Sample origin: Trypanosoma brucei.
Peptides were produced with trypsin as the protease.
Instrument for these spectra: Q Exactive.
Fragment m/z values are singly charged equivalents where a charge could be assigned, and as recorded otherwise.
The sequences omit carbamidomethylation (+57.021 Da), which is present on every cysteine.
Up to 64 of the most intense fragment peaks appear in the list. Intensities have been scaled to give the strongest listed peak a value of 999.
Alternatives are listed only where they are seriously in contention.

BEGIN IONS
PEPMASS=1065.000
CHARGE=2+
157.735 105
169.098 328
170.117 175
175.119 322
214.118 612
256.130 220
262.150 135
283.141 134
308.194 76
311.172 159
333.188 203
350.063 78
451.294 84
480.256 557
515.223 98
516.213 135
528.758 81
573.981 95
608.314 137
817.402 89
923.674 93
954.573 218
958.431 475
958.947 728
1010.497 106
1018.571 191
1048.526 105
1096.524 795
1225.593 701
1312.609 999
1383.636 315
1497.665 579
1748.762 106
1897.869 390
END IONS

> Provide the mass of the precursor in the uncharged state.
Taking the proton mass 1.00728 off the m/z and then multiplying by 2 gives 2127.985 Da.

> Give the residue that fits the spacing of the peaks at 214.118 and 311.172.
The interval measures 97.054 and matches proline (P), residue mass 97.053.

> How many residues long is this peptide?
The peptide is 20 residues long.

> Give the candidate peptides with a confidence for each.
VNPASYNASESNSSLQFASR - 99%

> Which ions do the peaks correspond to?
175.119 is y1, 262.150 is y2, 333.188 is y3, 480.256 is y4, 608.314 is y5, 1096.524 is y10, 1225.593 is y11, 1312.609 is y12, 1383.636 is y13, 1497.665 is y14, 958.431 is y18^2+, 214.118 is b2, 311.172 is b3, 1897.869 is y18-H2O, 169.098 is internal PA, 256.130 is internal PAS, 283.141 is internal NPA

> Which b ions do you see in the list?
b2 and b3.

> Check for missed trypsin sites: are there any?
None present.

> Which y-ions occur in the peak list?
y1, y2, y3, y4, y5, y10, y11, y12, y13, y14 and y18.

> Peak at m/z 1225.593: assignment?
The annotation at m/z 1225.593 is y11, which stands for the last 11 residues (ESNSSLQFASR), charge 1+.